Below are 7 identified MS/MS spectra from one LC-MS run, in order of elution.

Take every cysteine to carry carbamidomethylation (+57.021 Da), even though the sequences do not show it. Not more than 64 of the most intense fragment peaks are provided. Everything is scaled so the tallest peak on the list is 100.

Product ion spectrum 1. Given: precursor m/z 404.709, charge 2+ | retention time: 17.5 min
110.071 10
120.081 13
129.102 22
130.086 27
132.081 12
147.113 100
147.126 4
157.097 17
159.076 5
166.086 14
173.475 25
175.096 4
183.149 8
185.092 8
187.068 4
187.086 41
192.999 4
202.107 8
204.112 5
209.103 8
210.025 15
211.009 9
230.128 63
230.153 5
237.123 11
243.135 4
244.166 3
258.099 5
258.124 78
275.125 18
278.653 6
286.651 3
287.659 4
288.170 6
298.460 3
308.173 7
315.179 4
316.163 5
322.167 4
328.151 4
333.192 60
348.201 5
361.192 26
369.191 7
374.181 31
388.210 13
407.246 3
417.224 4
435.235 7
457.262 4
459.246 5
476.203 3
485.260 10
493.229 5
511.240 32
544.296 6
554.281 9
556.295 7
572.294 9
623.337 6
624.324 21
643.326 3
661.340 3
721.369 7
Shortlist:
- SPIHHAF, confident, 99%
Ions assigned: 110.071 -> imm. H; 120.081 -> imm. F; 157.097 -> a2; 166.086 -> y1; 185.092 -> b2; 237.123 -> y2; 286.651 -> b5^2; 322.167 -> b6^2; 348.201 -> internal-PIH; 361.192 -> y6^2; 374.181 -> y3; 388.210 -> internal-IHH; 417.224 -> b4-H2O; 435.235 -> b4; 459.246 -> internal-IHHA; 485.260 -> internal-PIHH; 493.229 -> y4-H2O; 511.240 -> y4; 544.296 -> a5; 554.281 -> b5-H2O; 556.295 -> internal-PIHHA; 572.294 -> b5; 624.324 -> y5; 643.326 -> b6; 721.369 -> y6

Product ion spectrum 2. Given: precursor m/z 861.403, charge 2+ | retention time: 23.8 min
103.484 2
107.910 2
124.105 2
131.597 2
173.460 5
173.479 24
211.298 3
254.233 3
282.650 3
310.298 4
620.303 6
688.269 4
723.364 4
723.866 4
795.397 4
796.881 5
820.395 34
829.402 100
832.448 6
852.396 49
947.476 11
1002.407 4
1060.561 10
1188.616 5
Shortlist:
- EM(+15.99)QEQLDKESEALR, probable, 90%
Ions assigned: 723.364 -> y12^2; 723.866 -> y12^2 13C; 796.881 -> y13^2; 829.402 -> precursor-CH4SO^2; 832.448 -> y7; 852.396 -> precursor-H2O^2; 947.476 -> y8; 1060.561 -> y9; 1188.616 -> y10

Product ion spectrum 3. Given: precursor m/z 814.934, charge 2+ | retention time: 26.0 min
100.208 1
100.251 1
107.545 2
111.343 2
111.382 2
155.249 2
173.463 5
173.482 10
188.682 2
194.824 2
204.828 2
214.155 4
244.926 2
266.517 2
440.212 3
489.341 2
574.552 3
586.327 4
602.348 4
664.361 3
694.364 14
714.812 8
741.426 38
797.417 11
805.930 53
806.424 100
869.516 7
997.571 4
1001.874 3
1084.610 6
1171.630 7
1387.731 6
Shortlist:
- QISESSQKPLENLR, probable, 90%
Ions assigned: 214.155 -> a2; 440.212 -> b4-H2O; 586.327 -> y10^2; 694.364 -> y12^2; 741.426 -> y6; 805.930 -> precursor-H2O^2; 806.424 -> precursor-NH3^2; 869.516 -> y7; 997.571 -> y8; 1084.610 -> y9; 1171.630 -> y10; 1387.731 -> y12

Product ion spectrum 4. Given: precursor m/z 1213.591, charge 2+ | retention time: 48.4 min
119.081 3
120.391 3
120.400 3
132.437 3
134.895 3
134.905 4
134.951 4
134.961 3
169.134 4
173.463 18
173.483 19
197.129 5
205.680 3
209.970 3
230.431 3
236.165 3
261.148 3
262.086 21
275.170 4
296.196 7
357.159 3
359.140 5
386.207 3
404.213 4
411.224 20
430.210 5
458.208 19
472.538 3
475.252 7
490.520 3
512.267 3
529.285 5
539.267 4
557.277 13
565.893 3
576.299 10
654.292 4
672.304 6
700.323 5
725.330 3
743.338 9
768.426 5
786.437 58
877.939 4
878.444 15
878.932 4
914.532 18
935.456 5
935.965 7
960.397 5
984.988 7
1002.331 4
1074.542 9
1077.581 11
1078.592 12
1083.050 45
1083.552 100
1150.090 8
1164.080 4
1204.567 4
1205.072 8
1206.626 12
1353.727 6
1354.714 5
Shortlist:
- TCPVVDAGCLFEYKPLTAEQK, confident, 99%
Ions assigned: 169.134 -> internal-PV-CO; 197.129 -> internal-PV; 262.086 -> b2; 275.170 -> y2; 296.196 -> internal-PVV; 357.159 -> internal-CPV; 359.140 -> b3; 386.207 -> y3-H2O; 404.213 -> y3; 411.224 -> internal-PVVD; 430.210 -> a4; 458.208 -> b4; 475.252 -> y4; 539.267 -> b5-H2O; 557.277 -> b5; 576.299 -> y5; 654.292 -> b6-H2O; 672.304 -> b6; 725.330 -> b7-H2O; 743.338 -> b7; 768.426 -> y7-H2O; 786.437 -> y7; 877.939 -> y15^2; 914.532 -> y8; 935.456 -> y16^2; 935.965 -> y16^2 13C; 960.397 -> b9; 984.988 -> y17^2; 1074.542 -> y19-NH3^2; 1077.581 -> y9; 1078.592 -> y9 13C; 1083.050 -> y19^2; 1083.552 -> y19^2 13C; 1205.072 -> precursor-NH3^2; 1206.626 -> y10

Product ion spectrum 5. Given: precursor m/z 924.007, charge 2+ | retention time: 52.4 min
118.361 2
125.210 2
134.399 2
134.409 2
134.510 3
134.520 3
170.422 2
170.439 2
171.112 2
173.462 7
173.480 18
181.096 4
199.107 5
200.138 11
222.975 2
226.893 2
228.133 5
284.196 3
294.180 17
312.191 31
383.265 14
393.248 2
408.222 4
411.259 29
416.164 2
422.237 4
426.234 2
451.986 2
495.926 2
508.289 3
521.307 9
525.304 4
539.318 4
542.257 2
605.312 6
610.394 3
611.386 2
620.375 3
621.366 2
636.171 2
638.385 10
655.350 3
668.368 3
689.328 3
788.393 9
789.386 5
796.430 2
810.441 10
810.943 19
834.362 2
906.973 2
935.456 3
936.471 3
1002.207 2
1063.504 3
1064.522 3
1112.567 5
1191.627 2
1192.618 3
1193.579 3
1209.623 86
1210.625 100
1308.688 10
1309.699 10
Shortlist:
- NIPTIVPGSTAQFVFQK, confident, 98%
Ions assigned: 200.138 -> a2; 228.133 -> b2; 294.180 -> internal-IPT-H2O; 312.191 -> internal-IPT; 408.222 -> b4-H2O; 411.259 -> internal-PTIV; 422.237 -> y3; 426.234 -> b4; 521.307 -> y4; 539.318 -> b5; 542.257 -> internal-PGSTAQ; 605.312 -> y11^2; 610.394 -> a6; 620.375 -> b6-H2O; 621.366 -> b6-NH3; 638.385 -> b6; 668.368 -> y5; 796.430 -> y6; 810.441 -> y15^2; 1112.567 -> y10; 1209.623 -> y11; 1210.625 -> y11 13C; 1308.688 -> y12; 1309.699 -> y12 13C

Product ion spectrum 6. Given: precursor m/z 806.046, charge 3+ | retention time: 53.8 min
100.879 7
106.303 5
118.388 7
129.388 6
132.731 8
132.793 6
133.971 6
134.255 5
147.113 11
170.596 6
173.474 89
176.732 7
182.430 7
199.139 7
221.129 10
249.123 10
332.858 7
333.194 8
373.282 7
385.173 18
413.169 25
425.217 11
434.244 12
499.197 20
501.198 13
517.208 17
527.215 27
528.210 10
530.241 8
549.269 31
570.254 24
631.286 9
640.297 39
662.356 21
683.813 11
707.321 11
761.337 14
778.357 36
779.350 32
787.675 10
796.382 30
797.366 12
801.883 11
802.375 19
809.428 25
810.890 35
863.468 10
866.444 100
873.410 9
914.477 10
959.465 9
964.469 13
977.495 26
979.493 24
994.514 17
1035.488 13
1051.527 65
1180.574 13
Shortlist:
- FTGFGNTAPAASNEGQGFLDTWK, confident, 99%
Ions assigned: 147.113 -> y1; 221.129 -> a2; 249.123 -> b2; 333.194 -> y2; 425.217 -> y7-NH3^2; 434.244 -> y3; 549.269 -> y4; 570.254 -> internal-PAASNE; 662.356 -> y5; 707.321 -> b7-H2O; 778.357 -> b8-H2O; 779.350 -> b8-NH3; 796.382 -> b8; 801.883 -> y15-H2O^2; 802.375 -> y15-NH3^2; 809.428 -> y6; 810.890 -> y15^2; 866.444 -> y7; 964.469 -> b10; 977.495 -> y8-NH3; 994.514 -> y8; 1035.488 -> b11; 1051.527 -> y9; 1180.574 -> y10

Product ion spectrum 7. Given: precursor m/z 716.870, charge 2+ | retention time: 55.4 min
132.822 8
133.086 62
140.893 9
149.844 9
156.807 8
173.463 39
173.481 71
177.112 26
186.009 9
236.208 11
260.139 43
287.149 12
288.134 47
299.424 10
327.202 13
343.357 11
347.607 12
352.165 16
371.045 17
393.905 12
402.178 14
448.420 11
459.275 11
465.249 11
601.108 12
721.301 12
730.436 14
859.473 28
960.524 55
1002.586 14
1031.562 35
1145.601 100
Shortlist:
- TWNATEIDELLK, probable, 90%
Ions assigned: 260.139 -> a2; 288.134 -> b2; 402.178 -> b3; 730.436 -> y6; 859.473 -> y7; 960.524 -> y8; 1031.562 -> y9; 1145.601 -> y10

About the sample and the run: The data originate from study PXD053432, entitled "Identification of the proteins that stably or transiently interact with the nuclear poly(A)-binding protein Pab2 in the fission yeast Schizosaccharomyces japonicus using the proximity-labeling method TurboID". In terms of species, the sample is from Schizosaccharomyces japonicus. The sample: material: vegetative cells; genotype: Pab2-TurboID fusion; treatment: bait: Pab2-TurboID proximity labeling; extract: streptavidin enrichment of biotinylated proteins. The digesting enzyme was trypsin. Mass spectrometer: Orbitrap Fusion. Fragmentation method: HCD.